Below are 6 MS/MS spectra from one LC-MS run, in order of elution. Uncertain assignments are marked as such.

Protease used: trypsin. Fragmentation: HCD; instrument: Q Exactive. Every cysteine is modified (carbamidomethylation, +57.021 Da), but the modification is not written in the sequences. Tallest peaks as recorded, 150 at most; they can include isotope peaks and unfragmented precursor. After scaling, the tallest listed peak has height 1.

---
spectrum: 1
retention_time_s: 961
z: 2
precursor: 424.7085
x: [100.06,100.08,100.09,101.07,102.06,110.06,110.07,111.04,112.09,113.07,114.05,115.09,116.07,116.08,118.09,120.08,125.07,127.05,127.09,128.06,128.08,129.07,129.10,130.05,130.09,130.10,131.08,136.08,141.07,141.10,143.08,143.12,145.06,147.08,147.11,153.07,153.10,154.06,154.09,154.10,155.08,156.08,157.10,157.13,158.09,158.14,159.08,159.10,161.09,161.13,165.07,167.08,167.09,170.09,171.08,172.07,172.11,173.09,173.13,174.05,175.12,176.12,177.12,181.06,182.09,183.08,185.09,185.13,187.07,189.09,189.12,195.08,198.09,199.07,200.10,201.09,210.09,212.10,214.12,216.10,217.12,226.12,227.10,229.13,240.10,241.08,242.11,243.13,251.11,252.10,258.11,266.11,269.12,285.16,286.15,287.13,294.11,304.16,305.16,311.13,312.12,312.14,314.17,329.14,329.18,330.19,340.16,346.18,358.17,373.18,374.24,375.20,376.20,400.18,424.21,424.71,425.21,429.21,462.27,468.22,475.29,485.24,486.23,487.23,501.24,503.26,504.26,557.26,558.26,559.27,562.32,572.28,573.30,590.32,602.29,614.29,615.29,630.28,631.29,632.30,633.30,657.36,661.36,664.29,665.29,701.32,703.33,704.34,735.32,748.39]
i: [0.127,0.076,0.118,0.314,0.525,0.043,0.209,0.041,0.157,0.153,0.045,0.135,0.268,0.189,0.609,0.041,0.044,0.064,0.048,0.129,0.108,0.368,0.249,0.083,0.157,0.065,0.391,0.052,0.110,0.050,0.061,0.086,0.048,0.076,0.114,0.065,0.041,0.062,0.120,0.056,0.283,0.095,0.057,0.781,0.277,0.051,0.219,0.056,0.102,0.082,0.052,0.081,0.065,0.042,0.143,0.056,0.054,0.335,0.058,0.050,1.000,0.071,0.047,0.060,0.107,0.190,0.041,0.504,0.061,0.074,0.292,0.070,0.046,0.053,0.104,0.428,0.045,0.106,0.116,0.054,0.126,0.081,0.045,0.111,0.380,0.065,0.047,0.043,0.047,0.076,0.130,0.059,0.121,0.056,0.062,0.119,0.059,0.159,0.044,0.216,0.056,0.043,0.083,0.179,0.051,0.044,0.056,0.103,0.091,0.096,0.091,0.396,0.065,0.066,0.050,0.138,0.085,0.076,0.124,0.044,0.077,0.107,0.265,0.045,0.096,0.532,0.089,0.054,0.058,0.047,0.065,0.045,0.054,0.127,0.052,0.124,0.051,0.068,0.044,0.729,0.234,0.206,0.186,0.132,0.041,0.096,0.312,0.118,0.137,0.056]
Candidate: LAETSGDR - 45%
Annotation: {"175.12": "y1", "664.29": "y6", "735.32": "y7", "185.13": "b2", "314.17": "b3", "158.09": "y1-NH3", "157.13": "a2", "424.71": "prec++", "102.06": "imm(E)", "112.09": "imm(R-NH3)", "158.14": "a2 M+1", "176.12": "y1 M+1", "425.21": "prec++ M+1", "665.29": "y6 M+1"}

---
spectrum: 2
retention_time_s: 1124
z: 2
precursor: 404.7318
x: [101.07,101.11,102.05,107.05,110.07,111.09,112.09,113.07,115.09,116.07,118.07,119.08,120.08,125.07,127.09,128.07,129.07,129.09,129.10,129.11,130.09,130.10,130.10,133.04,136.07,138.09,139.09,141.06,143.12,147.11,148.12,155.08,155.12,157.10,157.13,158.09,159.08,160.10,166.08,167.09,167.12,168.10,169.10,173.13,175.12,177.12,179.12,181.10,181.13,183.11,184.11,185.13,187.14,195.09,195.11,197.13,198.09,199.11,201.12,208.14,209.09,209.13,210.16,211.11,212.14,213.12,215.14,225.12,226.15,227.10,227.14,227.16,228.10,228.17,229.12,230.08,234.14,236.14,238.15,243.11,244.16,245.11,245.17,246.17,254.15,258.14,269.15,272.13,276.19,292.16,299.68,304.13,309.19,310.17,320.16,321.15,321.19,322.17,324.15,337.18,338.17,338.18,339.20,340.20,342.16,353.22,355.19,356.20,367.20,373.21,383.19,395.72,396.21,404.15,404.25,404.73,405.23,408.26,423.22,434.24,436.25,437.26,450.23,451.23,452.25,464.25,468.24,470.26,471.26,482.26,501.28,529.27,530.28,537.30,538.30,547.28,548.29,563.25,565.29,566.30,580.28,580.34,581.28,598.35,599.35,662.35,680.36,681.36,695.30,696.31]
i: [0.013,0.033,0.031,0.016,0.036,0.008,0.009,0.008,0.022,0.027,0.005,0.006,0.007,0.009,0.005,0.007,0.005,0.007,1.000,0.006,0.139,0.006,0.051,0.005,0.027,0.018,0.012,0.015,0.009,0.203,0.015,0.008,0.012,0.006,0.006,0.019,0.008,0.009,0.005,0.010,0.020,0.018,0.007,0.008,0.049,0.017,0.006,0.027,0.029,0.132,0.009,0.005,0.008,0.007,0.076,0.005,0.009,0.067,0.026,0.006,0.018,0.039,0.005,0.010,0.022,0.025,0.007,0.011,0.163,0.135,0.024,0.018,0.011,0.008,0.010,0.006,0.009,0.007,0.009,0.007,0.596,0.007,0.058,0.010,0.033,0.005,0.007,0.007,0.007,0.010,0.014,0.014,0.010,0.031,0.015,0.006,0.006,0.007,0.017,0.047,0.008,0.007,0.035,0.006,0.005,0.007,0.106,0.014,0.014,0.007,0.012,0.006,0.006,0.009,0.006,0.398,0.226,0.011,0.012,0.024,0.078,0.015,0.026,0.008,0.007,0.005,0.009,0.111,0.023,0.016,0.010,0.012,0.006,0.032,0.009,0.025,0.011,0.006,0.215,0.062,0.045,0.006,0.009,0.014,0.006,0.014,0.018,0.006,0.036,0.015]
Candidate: no reliable match

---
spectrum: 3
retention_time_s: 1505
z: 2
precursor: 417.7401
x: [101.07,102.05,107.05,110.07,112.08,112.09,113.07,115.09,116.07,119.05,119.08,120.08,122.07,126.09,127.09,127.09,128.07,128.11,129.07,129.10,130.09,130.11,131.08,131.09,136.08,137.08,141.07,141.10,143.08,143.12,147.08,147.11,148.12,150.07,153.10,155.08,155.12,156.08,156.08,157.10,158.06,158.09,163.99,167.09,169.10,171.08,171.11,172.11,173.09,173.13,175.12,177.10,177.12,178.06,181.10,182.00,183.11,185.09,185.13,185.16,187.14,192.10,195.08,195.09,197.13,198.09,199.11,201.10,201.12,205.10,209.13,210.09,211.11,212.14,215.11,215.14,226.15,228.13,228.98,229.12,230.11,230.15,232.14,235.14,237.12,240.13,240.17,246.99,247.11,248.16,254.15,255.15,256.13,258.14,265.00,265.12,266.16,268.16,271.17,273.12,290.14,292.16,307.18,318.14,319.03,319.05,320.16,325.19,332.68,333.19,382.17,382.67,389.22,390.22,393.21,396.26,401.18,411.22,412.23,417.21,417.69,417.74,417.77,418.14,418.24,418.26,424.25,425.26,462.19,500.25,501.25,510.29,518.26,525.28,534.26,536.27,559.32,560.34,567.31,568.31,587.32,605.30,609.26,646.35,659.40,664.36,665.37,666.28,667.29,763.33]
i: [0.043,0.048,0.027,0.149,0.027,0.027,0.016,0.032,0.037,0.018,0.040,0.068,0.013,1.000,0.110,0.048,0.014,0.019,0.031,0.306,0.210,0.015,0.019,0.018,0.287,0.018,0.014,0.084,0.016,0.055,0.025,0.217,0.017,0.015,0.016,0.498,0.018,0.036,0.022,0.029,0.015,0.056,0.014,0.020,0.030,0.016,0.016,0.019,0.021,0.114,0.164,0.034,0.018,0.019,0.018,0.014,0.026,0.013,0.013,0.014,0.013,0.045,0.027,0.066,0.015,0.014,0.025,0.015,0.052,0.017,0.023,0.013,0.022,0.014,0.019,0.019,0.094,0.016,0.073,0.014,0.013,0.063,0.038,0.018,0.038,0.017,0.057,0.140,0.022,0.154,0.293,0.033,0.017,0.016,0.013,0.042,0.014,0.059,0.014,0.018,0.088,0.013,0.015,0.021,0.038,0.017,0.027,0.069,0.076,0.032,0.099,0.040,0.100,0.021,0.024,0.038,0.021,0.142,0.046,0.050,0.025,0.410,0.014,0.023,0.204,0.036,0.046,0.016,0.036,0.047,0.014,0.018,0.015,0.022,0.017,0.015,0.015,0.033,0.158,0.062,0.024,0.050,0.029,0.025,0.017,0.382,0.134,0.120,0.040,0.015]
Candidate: GIPGVYTK - 99%
Theoretical neutral mass: 833.4647 Da; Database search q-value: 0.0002
Annotation: {"147.11": "y1", "248.16": "y2", "411.22": "y3", "510.29": "y4", "567.31": "y5", "664.36": "y6", "332.68": "y6++", "171.11": "b2", "268.16": "b3", "325.19": "b4", "424.25": "b5", "587.32": "b6", "129.10": "y1-H2O", "130.09": "y1-NH3", "230.15": "y2-H2O", "393.21": "y3-H2O", "646.35": "y6-H2O", "153.10": "b2-H2O", "307.18": "b4-H2O", "143.12": "a2", "240.17": "a3", "396.26": "a5", "559.32": "a6", "417.74": "prec++", "254.15": "int PGV", "320.16": "int GVY", "417.21": "int PGVY", "518.26": "int PGVYT", "136.08": "imm(Y)", "130.11": "y1-H2O M+1", "131.09": "y1-NH3 M+1", "137.08": "imm(Y) M+1", "148.12": "y1 M+1", "255.15": "int PGV M+1", "333.19": "y6++ M+1", "412.23": "y3 M+1", "418.24": "prec++ M+1", "425.26": "b5 M+1", "568.31": "y5 M+1", "665.37": "y6 M+1"}

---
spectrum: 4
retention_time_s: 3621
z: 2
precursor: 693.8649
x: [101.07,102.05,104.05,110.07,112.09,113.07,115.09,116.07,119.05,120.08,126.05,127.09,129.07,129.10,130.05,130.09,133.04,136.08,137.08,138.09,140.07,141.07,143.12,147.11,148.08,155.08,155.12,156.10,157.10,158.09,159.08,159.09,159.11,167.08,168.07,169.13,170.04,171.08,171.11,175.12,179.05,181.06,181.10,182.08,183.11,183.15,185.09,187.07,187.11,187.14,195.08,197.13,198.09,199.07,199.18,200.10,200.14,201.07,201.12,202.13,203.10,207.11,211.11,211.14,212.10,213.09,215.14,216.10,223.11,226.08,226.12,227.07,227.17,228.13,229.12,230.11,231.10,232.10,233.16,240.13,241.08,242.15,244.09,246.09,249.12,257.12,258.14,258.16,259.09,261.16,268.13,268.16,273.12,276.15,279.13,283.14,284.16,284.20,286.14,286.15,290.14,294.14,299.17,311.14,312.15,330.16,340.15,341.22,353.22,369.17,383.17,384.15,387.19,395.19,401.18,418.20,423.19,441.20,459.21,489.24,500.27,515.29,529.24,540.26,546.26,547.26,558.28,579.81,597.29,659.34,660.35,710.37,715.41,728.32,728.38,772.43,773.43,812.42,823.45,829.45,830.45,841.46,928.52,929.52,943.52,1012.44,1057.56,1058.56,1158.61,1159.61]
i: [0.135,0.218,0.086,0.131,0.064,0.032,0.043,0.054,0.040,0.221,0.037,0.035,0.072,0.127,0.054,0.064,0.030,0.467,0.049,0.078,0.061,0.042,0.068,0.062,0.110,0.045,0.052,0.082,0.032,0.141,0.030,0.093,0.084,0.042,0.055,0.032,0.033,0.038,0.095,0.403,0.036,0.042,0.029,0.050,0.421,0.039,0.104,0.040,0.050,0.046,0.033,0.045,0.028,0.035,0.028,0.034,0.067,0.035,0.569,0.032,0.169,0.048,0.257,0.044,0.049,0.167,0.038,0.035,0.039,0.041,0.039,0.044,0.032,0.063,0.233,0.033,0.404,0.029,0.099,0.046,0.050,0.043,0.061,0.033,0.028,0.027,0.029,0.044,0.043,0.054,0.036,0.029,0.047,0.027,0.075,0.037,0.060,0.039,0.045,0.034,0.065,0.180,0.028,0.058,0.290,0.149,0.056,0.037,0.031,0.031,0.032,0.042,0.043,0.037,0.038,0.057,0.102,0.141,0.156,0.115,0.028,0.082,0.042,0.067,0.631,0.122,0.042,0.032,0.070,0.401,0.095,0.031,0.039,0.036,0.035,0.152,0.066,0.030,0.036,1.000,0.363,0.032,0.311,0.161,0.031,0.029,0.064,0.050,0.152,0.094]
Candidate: EVTEVGLLGAQDR - 99%
Theoretical neutral mass: 1385.7151 Da; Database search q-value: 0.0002
Annotation: {"175.12": "y1", "290.14": "y2", "418.20": "y3", "489.24": "y4", "546.26": "y5", "659.34": "y6", "772.43": "y7", "829.45": "y8", "928.52": "y9", "1057.56": "y10", "1158.61": "y11", "579.81": "y11++", "229.12": "b2", "330.16": "b3", "459.21": "b4", "558.28": "b5", "728.38": "b7", "841.46": "b8", "158.09": "y1-NH3", "273.12": "y2-NH3", "401.18": "y3-NH3", "529.24": "y5-NH3", "812.42": "y8-NH3", "211.11": "b2-H2O", "312.15": "b3-H2O", "441.20": "b4-H2O", "540.26": "b5-H2O", "597.29": "b6-H2O", "710.37": "b7-H2O", "823.45": "b8-H2O", "102.05": "a1", "201.12": "a2", "129.07": "int GA", "129.10": "int VG-CO", "143.12": "int GL-CO", "157.10": "int VG", "171.11": "int GL", "199.18": "int LL-CO", "200.10": "int AQ", "203.10": "int TE-CO", "213.09": "int TE-H2O", "216.10": "int QD-CO", "227.17": "int LL", "231.10": "int TE", "242.15": "int LGA", "244.09": "int QD", "257.12": "int GAQ", "268.13": "int EVG-H2O", "284.20": "int GLL", "286.14": "int EVG", "341.22": "int GLLG", "387.19": "int TEVG", "101.07": "imm(Q)", "112.09": "imm(R-NH3)", "202.13": "a2 M+1", "232.10": "int TE M+1", "547.26": "y5 M+1", "660.35": "y6 M+1", "773.43": "y7 M+1", "830.45": "y8 M+1", "929.52": "y9 M+1", "1058.56": "y10 M+1", "1159.61": "y11 M+1"}

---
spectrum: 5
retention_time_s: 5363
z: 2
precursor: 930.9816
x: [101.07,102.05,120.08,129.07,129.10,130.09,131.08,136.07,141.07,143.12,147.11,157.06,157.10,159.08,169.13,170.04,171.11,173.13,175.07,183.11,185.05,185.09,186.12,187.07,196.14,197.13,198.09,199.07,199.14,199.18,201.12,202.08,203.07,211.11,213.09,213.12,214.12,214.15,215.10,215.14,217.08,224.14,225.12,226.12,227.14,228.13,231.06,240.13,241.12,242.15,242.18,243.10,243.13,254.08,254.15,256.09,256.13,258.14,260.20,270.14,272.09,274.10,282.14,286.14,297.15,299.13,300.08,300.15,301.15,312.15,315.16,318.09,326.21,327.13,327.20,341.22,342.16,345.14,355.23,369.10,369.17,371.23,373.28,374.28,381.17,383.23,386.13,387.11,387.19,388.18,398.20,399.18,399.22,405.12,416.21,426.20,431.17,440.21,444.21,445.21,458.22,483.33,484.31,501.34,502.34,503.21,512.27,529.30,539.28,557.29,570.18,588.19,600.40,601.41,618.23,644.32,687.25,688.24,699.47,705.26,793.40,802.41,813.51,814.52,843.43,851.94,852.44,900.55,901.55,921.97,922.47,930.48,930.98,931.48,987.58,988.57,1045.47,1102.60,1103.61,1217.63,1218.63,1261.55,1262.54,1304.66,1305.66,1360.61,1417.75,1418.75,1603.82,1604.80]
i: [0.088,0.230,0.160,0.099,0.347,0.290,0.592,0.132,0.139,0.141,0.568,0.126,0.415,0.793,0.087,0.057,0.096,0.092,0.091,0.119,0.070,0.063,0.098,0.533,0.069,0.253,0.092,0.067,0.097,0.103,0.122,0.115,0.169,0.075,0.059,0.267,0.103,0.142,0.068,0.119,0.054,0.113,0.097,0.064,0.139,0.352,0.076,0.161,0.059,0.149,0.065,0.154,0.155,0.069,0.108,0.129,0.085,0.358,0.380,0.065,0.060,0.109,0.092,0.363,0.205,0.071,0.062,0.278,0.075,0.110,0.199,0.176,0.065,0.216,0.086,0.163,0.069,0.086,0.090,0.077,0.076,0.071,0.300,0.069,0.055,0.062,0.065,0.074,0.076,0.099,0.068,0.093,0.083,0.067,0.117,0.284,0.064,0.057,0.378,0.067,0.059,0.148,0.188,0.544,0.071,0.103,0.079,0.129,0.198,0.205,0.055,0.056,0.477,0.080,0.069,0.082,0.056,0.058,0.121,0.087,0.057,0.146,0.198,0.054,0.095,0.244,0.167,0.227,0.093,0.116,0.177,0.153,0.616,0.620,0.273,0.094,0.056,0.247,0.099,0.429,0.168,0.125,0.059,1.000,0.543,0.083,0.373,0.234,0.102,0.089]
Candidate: SAVGELSDDSSNVVQLIK - 99%
Theoretical neutral mass: 1859.9476 Da; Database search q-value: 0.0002
Annotation: {"147.11": "y1", "260.20": "y2", "373.28": "y3", "501.34": "y4", "600.40": "y5", "699.47": "y6", "813.51": "y7", "900.55": "y8", "987.58": "y9", "1102.60": "y10", "1217.63": "y11", "1304.66": "y12", "1417.75": "y13", "1603.82": "y15", "802.41": "y15++", "851.94": "y16++", "159.08": "b2", "258.14": "b3", "315.16": "b4", "444.21": "b5", "557.29": "b6", "644.32": "b7", "1261.55": "b13", "1360.61": "b14", "129.10": "y1-H2O", "130.09": "y1-NH3", "242.18": "y2-H2O", "483.33": "y4-H2O", "484.31": "y4-NH3", "793.40": "y15-H2O++", "843.43": "y16-NH3++", "141.07": "b2-H2O", "240.13": "b3-H2O", "297.15": "b4-H2O", "426.20": "b5-H2O", "539.28": "b6-H2O", "131.08": "a2", "416.21": "a5", "529.30": "a6", "921.97": "prec-H2O++", "922.47": "prec-NH3++", "930.98": "prec++", "143.12": "int AV-CO", "157.06": "int SS-H2O", "157.10": "int VG", "171.11": "int AV", "173.13": "int LS-CO", "175.07": "int SS", "183.11": "int LS-H2O", "185.05": "int SD-H2O", "186.12": "int NV-CO", "187.07": "int GE", "199.14": "int VV", "201.12": "int LS", "202.08": "int SN", "203.07": "int SD", "214.12": "int NV", "214.15": "int QL-CO", "215.14": "int EL-CO", "225.12": "int EL-H2O", "228.13": "int VQ", "231.06": "int DD", "242.15": "int QL", "243.13": "int EL", "282.14": "int GEL-H2O", "286.14": "int VGE", "300.08": "int SDD-H2O", "300.15": "int GEL", "301.15": "int SNV", "318.09": "int SDD", "327.20": "int VVQ", "341.22": "int VQL", "355.23": "int QLI", "387.19": "int GELS", "388.18": "int SSNV", "399.22": "int VGEL", "405.12": "int SDDS", "431.17": "int LSDD", "101.07": "imm(Q)", "102.05": "imm(E)", "374.28": "y3 M+1", "445.21": "b5 M+1", "502.34": "y4 M+1", "601.41": "y5 M+1", "814.52": "y7 M+1", "852.44": "y16++ M+1", "901.55": "y8 M+1", "931.48": "prec++ M+1", "988.57": "y9 M+1", "1103.61": "y10 M+1", "1218.63": "y11 M+1", "1262.54": "b13 M+1", "1305.66": "y12 M+1", "1418.75": "y13 M+1"}

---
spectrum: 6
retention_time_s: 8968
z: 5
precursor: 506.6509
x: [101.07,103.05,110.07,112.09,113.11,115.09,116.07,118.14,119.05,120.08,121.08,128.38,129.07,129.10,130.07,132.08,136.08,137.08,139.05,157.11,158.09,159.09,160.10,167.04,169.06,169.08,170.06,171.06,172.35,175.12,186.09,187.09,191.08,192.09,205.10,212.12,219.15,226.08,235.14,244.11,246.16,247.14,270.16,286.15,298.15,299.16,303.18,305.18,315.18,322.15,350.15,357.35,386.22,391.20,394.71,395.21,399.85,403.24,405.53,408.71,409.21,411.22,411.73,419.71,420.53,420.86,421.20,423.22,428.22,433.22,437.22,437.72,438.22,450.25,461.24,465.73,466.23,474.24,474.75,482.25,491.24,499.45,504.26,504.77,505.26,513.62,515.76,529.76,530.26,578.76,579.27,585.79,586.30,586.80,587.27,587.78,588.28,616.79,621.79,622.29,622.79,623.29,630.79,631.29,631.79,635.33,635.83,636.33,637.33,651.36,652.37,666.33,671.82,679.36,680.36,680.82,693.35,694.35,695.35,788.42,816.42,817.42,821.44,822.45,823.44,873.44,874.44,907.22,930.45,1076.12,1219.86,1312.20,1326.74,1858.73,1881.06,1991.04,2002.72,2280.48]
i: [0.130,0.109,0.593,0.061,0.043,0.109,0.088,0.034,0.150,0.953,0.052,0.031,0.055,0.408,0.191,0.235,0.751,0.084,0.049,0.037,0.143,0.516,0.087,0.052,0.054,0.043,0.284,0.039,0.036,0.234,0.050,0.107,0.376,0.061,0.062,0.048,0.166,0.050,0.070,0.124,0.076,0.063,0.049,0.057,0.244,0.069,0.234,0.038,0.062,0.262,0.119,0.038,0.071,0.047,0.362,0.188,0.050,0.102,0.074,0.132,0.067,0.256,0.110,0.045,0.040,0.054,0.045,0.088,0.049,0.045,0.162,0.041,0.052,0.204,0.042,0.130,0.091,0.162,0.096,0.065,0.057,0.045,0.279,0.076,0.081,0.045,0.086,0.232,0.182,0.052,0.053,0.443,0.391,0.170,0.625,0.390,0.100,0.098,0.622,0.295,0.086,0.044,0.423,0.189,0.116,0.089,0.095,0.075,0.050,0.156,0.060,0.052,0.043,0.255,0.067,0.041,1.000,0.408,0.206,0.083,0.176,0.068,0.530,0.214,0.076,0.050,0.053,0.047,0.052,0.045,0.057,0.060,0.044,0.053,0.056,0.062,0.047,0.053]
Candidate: FVRFEHGGQDSVYWKGWFGAR - 99%
Theoretical neutral mass: 2528.2138 Da; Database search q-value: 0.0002
Annotation: {"175.12": "y1", "246.16": "y2", "303.18": "y3", "450.25": "y4", "693.35": "y6", "821.44": "y7", "411.22": "y7++", "504.26": "y8++", "585.79": "y9++", "635.33": "y10++", "491.24": "y12+++", "247.14": "b2", "403.24": "b3", "679.36": "b5", "816.42": "b6", "408.71": "b6++", "873.44": "b7", "437.22": "b7++", "930.45": "b8", "465.73": "b8++", "529.76": "b9++", "587.27": "b10++", "630.79": "b11++", "420.86": "b11+++", "157.11": "y1-H2O", "158.09": "y1-NH3", "286.15": "y3-NH3", "433.22": "y4-NH3", "386.22": "b3-NH3", "428.22": "b7-H2O++", "578.76": "b10-NH3++", "621.79": "b11-H2O++", "219.15": "a2", "651.36": "a5", "788.42": "a6", "129.07": "int GA", "186.09": "int GQ", "205.10": "int FG", "244.11": "int GW", "315.18": "int WK", "322.15": "int YW-CO", "350.15": "int YW", "101.07": "imm(Q)", "110.07": "imm(H)", "112.09": "imm(R-NH3)", "120.08": "imm(F)", "136.08": "imm(Y)", "159.09": "imm(W)", "121.08": "imm(F) M+1", "137.08": "imm(Y) M+1", "160.10": "imm(W) M+1", "409.21": "b6++ M+1", "411.73": "y7++ M+1", "421.20": "b11+++ M+1", "437.72": "b7++ M+1", "466.23": "b8++ M+1", "504.77": "y8++ M+1", "505.26": "y8++ M+2", "530.26": "b9++ M+1", "579.27": "b10-NH3++ M+1", "586.30": "y9++ M+1", "586.80": "y9++ M+2", "587.78": "b10++ M+1", "588.28": "b10++ M+2", "622.29": "b11-H2O++ M+1", "622.79": "b11-H2O++ M+2", "623.29": "b11-H2O++ M+3", "631.29": "b11++ M+1", "631.79": "b11++ M+2", "635.83": "y10++ M+1", "636.33": "y10++ M+2", "652.37": "a5 M+1", "680.36": "b5 M+1", "694.35": "y6 M+1", "695.35": "y6 M+2", "817.42": "b6 M+1", "822.45": "y7 M+1", "874.44": "b7 M+1"}